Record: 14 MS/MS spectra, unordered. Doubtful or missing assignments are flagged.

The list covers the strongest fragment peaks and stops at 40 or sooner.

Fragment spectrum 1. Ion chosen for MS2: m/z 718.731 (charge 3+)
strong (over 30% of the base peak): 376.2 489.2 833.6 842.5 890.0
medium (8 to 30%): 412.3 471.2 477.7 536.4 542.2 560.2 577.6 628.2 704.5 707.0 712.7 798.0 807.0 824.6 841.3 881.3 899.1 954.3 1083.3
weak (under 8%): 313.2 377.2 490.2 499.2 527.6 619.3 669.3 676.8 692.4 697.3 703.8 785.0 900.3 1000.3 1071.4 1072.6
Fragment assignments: y1 at 376.2, y2 at 489.2, y3 at 560.2, y6 at 899.1, y7 at 1000.3, y8 at 1071.4, y8^2 at 536.4, b3 at 499.2, b5 at 669.3, b7 at 841.3, b8 at 954.3, b8^2 at 477.7, b9 at 1083.3, b10^2 at 577.6, b11^2 at 628.2, b12^2 at 676.8, b14^2 at 798.0, b15^2 at 833.6, b16^2 at 890.0, b11-H2O^2 at 619.3, a3 or y2-H2O at 471.2, b9^2 or y3-H2O at 542.2, p-H2O^3 at 712.7, y1+i at 377.2, y2+i at 490.2, y6+i at 900.3
Top hit: (+229.16)-GPDGLTALEATD(-18.01)NQAIK(+229.16)
ID confidence: uncertain
Also possible: (+229.16)-GPDGLTALEAT(-18.01)DNQAIK(+229.16) [outside chance]
Positional isomers that this scan does not fully resolve.
Source protein: Myotrophin (Mtpn, P62774)

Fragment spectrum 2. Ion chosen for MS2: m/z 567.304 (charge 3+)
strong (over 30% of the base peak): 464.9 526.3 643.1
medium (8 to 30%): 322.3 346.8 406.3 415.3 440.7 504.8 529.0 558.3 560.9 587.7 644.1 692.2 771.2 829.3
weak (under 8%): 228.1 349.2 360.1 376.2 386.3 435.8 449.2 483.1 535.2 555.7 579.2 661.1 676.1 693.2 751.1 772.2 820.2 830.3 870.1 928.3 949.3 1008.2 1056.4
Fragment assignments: y3 at 349.2, y6 at 692.2, y6^2 at 346.8, y8 at 949.3, y10^2 at 587.7, b3 at 526.3, b6^2 at 440.7, b7^2 at 504.8, y6+i at 693.2
Top hit: (+229.16)-PAQPQEQPFVSSR
ID confidence: probable
Also possible: none found
Molecular formula: C72[13C]4H119N20[15N]O23
Source protein: Protein transport protein Sec23B (Sec23b, Q9D662)

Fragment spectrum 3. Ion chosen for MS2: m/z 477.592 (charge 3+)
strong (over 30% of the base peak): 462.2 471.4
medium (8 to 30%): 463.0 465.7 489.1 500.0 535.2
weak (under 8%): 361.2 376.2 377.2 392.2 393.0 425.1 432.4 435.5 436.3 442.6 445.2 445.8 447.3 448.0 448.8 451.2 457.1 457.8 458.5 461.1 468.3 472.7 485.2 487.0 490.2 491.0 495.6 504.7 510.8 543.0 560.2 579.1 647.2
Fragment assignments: y3 at 361.2, y5 at 489.1, y6 at 560.2, y7 at 647.2, b3 at 461.1, b9^2 at 500.0, b10^2 at 535.2, b8-H2O^2 at 462.2, y5+i at 490.2
Top hit: (+229.16)-SGSPPQSAGASVR as its M+1 isotope
ID confidence: secure
Also possible: none found
Molecular formula: C56[13C]4H101N18[15N]O21
Source protein: Neogenin (Neo1, P97798)

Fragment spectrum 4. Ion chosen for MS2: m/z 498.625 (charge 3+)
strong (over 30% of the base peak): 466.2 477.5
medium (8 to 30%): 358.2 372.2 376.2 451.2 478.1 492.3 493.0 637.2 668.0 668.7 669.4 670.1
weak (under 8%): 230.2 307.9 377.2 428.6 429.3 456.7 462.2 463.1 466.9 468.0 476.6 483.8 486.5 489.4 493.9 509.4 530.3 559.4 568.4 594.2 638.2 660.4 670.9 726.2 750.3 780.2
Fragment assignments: y1 at 376.2, y2 at 477.5, y3 at 637.2, y4 at 750.3, b4^2 at 372.2, b5^2 at 428.6, b7^2 at 559.4, a1 or y1-H2O at 358.2, p-H2O^3 at 492.3, y3+i at 638.2
Top hit: (+229.16)-RVEELC(+57.02)TK(+229.16) as its M+1 isotope
ID confidence: secure
Also possible: none found
Molecular formula: C58[13C]8H115N15[15N]2O19S
Source protein: Nuclear receptor subfamily 4 group A member 3 (Nr4a3, Q9QZB6)

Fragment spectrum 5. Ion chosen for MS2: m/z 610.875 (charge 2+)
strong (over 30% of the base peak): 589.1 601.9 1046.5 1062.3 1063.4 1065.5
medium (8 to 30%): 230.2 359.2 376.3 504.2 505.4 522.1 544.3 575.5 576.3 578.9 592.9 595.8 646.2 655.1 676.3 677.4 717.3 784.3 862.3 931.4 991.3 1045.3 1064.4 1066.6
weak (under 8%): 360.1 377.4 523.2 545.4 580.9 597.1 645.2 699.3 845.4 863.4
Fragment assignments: y1 at 376.3, y3 at 504.2, y4 at 575.5, y5 at 676.3, b4 at 544.3, b5 at 645.2, y1-NH3 at 359.2, b6-NH3 at 699.3
Top hit: (+229.16)-GGSLTAGAK(+229.16) as its M+1 isotope
ID confidence: secure
Also possible: none found
Molecular formula: C47[13C]8H96N12[15N]2O16
Source protein: Chromodomain-helicase-DNA-binding protein 5 (Chd5, A2A8L1)

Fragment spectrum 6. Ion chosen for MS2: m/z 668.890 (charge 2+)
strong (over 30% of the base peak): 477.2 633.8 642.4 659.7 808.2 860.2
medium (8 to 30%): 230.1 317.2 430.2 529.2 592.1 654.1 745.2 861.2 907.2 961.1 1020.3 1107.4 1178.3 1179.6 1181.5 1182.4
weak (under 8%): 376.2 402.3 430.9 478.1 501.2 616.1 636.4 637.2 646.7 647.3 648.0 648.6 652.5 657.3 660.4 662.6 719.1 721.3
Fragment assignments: y1 at 376.2, y2 at 477.2, y3 at 592.1, y4 at 721.3, y5 at 808.2, y6 at 907.2, y7 at 1020.3, b1 at 317.2, b2 at 430.2, b3 at 529.2, b4 at 616.1, b5 at 745.2, b6 at 860.2, b7 at 961.1, a3 at 501.2, p-H2O^2 at 659.7, y2+i at 478.1, b6+i at 861.2
Top hit: (+229.16)-SLVSEDTK(+229.16)
ID confidence: secure
Also possible: none found
Molecular formula: C52[13C]8H103N11[15N]2O20
Source protein: RAB11-binding protein RELCH (Relch, Q148V7)

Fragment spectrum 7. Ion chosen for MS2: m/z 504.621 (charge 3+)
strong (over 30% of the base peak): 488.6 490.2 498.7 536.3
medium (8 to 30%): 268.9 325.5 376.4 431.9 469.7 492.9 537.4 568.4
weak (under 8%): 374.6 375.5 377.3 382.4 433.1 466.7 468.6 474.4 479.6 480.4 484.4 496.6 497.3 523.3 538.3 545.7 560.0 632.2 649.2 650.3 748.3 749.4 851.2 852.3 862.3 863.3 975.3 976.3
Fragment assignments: y1 at 376.4, y2 at 536.3, y2^2 at 268.9, y3 at 649.2, y3^2 at 325.5, y4 at 748.3, b6 at 862.3, b6^2 at 431.9, b7 at 975.3, b7^2 at 488.6, b8^2 at 568.4, y1+i at 377.3, y2+i at 537.4, y3+i at 650.3, y4+i at 749.4, b6+i at 863.3
Top hit: (+229.16)-SFQNGVLC(+57.02)K(+229.16) as its M+1 isotope
ID confidence: probable
Also possible: none found
Molecular formula: C61[13C]8H113N15[15N]2O18S
Source protein: Sphingosine 1-phosphate receptor 3 (S1pr3, Q9Z0U9)

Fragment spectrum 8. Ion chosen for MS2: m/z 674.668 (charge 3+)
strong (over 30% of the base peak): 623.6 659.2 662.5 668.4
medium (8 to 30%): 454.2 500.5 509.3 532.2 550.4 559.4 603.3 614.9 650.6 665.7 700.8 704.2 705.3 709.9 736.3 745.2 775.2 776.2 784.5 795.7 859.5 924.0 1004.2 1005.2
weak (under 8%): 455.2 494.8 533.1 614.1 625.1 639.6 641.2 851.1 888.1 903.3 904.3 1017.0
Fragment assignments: y5 at 532.2, y6 at 603.3, y7 at 704.2, y8 at 775.2, y9 at 903.3, y10 at 1004.2, b2 at 454.2, b8^2 at 559.4, b9^2 at 623.6, b10^2 at 659.2, b12^2 at 745.2, b13^2 at 795.7, b14^2 at 859.5, b15^2 at 888.1, b9-H2O^2 at 614.1, y8+i at 776.2
Top hit: (+229.16)-SHPAC(+57.02)SFTQATATQGAR as its M+2 isotope
ID confidence: uncertain
Also possible: (+229.16)-SHPAC(+57.02)SFTQ(+0.98)ATATQGAR as its M+1 isotope [outside chance]
Deamidation and a 13C precursor both add about 1 Da.
Source protein: Probable inactive tRNA-specific adenosine deaminase-like protein 3 (Adat3, Q6PAT0)

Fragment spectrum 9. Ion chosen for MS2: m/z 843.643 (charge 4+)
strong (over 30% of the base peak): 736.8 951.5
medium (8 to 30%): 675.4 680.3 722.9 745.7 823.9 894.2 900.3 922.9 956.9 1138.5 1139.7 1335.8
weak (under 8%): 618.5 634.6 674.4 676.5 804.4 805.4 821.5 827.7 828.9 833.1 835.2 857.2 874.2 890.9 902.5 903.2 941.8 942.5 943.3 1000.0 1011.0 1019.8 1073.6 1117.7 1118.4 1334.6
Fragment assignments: y4 at 675.4, y5 at 804.4, y11^2 at 823.9, y13^2 at 902.5, y15^3 at 680.3, y17^2 at 1117.7, y17^3 at 745.7, y22^3 at 922.9, b8 at 1138.5, b10 at 1334.6, b11^2 at 736.8, y4+i at 676.5, y5+i at 805.4
Top hit: (+229.16)-SC(+57.02)ESNSPFPVHPGTPEC(+57.02)C(+57.02)TH(+57.02)EGLEK(+229.16)
ID confidence: outside chance
Also possible: none found

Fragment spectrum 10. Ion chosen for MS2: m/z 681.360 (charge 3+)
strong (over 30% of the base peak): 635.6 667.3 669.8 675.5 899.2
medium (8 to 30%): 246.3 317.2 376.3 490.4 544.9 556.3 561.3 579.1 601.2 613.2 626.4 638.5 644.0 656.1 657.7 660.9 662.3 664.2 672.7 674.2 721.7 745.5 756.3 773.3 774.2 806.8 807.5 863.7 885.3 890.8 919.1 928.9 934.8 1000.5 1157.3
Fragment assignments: y2 at 246.3, y3 at 317.2, y6 at 674.2, y7 at 773.3, y11 at 1157.3, y11^2 at 579.1, y12^2 at 644.0, b4 at 556.3, b6 at 756.3, b7 at 885.3, b11^2 at 635.6, b14^2 at 806.8, b15^2 at 863.7, b16^2 at 899.2, b17^2 at 934.8, b11-H2O^2 at 626.4, p-H2O^3 at 675.5
Top hit: (+229.16)-GVGIISEGN(-17.03)ETVEDIAAR
ID confidence: favoured
Also possible: none found

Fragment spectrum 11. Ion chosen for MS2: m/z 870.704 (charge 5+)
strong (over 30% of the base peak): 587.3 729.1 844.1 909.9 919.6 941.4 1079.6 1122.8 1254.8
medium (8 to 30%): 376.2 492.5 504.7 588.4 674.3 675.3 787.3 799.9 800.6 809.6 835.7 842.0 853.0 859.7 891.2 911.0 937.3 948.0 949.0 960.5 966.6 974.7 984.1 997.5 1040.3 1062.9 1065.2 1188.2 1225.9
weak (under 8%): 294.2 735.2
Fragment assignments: y1 at 376.2, y3 at 587.3, y3^2 at 294.2, y4 at 674.3, y5 at 787.3, y7^2 at 492.5, y9^2 at 735.2, b10^2 at 729.1, b24^3 at 1079.6, b25^3 at 1122.8, b29^3 at 1254.8, b13^2 or y12^2 at 909.9, y7-NH3 or y13^2 at 966.6, y3+i at 588.4, y4+i at 675.3
Top hit: (+229.16)-LSVTGAEIVK(+229.16)PYTPVSDSLLSDFK(+229.16)EPVLSPNK(+229.16) as its M+2 isotope
ID confidence: probable
Also possible: none found
Molecular formula: C188[13C]16H332N40[15N]4O58
Source protein: Cytochrome b5 reductase 4 (Cyb5r4, Q3TDX8)

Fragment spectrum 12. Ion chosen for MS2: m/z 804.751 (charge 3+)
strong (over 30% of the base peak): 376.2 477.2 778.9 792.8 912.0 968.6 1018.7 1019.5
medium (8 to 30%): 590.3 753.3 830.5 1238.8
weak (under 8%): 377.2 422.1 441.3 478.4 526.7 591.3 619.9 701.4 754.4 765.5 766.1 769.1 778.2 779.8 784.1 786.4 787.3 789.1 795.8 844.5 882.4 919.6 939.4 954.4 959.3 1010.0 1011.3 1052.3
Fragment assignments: y1 at 376.2, y2 at 477.2, y3 at 590.3, y4 at 753.3, y5 at 882.4, y6 at 1011.3, y12^2 at 844.5, b6 at 939.4, b7 at 1052.3, b9 at 1238.8, b9^2 at 619.9, b10^2 at 701.4, b12^2 at 830.5, b13^2 at 912.0, b14^2 at 968.6, b15^2 at 1018.7, b15-H2O^2 at 1010.0, y2+i at 478.4, y3+i at 591.3, y4+i at 754.4
Top hit: (+229.16)-AFYNN(+0.98)VLGEYEEYITK(+229.16)
ID confidence: favoured
Also possible: (+229.16)-AFYN(+0.98)NVLGEYEEYITK(+229.16) [outside chance]
Positional isomers that this scan does not fully resolve.
Source protein: Ornithine aminotransferase, mitochondrial (Oat, P29758)

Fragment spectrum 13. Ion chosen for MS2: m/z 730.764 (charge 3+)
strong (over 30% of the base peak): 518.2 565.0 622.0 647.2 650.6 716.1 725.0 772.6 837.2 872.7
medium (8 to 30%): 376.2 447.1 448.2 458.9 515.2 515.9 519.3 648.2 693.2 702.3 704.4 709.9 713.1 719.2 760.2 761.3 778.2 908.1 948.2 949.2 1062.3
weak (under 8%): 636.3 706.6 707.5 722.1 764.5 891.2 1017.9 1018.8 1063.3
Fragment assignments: y1 at 376.2, y2 at 447.1, y3 at 518.2, y4 at 647.2, y5 at 760.2, y6 at 891.2, y7 at 948.2, y8 at 1062.3, y11^2 at 702.3, b4^2 at 458.9, b5^2 at 515.2, b6^2 at 565.0, b7^2 at 622.0, b8^2 at 650.6, b9^2 at 716.1, b10^2 at 772.6, b11^2 at 837.2, b12^2 at 872.7, b13^2 at 908.1, y11-H2O^2 at 693.2, p-H2O^3 at 725.0, y2+i at 448.2, y3+i at 519.3, y4+i at 648.2, y5+i at 761.3, y8+i at 1063.3
Top hit: (+229.16)-K(+229.16)AEEIVNGMIEAAK(+229.16)
ID confidence: secure
Also possible: none found
Molecular formula: C88[13C]12H171N20[15N]3O28S
Source protein: Alanine--tRNA ligase, cytoplasmic (Aars1, Q8BGQ7)

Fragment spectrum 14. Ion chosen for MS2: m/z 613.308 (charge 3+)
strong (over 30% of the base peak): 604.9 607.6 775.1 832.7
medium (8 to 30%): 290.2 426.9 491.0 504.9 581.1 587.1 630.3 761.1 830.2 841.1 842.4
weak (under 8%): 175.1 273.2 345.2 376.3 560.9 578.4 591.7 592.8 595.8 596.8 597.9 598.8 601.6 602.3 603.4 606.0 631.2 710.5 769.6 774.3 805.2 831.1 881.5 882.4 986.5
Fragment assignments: y1 at 175.1, y2 at 290.2, y7^2 at 426.9, y8^2 at 491.0, y10^2 at 604.9, y13^2 at 769.6, b4 at 630.3, b7 at 986.5, b9^2 at 598.8, b12^2 at 775.1, b13^2 at 832.7, y10-H2O^2 at 595.8, a4 at 602.3, p-H2O^3 at 607.6, b4+i at 631.2
Top hit: (+229.16)-AVTELNEPLSNEDR and a sodium ion in place of a proton (+21.982 Da), position not fixed by the fragments
ID confidence: uncertain
Also possible: none found

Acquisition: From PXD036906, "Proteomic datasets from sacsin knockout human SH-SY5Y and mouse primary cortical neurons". Biological source: Mus musculus. The proteins had been digested by trypsin. Dissociation method: CID. Expect fragment mass errors of up to 0.5 m/z.